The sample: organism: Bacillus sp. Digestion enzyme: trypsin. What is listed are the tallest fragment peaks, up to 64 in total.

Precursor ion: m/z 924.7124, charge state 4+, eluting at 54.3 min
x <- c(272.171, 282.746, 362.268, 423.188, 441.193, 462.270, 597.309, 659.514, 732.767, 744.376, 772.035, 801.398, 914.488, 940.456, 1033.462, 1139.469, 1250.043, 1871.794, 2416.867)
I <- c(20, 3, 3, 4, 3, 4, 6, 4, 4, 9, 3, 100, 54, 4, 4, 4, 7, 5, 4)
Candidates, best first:
1) (pyro)-QLESM(ox)QGPSVTVNHQKVIQLSSNNYLGFTSHPR (0.60)
Peak labels:
801.40,y7+
914.49,y8+
272.17,y2+
744.38,y6+
597.31,y5+
423.19,b4-H2O+
441.19,b4+